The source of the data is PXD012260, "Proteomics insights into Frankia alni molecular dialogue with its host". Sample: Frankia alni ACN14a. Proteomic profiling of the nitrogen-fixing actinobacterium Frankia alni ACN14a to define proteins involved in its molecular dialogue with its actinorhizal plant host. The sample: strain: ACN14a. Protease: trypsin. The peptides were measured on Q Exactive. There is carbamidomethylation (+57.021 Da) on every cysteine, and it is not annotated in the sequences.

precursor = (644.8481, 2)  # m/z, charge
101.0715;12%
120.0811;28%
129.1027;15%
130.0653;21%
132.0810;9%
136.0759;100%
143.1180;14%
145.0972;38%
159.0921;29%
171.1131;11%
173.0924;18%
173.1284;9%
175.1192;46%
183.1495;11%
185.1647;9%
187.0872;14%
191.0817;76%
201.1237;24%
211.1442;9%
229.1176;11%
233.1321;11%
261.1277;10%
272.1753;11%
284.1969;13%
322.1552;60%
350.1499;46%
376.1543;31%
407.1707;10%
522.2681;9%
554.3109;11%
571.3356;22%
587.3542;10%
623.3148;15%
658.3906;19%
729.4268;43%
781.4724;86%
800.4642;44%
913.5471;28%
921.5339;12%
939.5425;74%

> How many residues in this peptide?
The peptide has 12 residues.

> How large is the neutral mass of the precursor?
It is 1287.682 Da, since (m/z − 1.00728) × 2 gives that value.

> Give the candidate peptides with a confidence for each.
DLM(+15.99)LAAAVEALR [confident]

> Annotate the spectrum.
175.12 y(1), 201.12 a(2), 229.12 b(2), 376.15 b(3), 587.35 y(5), 658.39 y(6), 729.43 y(7), 800.46 y(8), 913.55 y(9)

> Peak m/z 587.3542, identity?
The annotation at m/z 587.3542 is y(5), which stands for the last 5 residues (VEALR), charge 1+.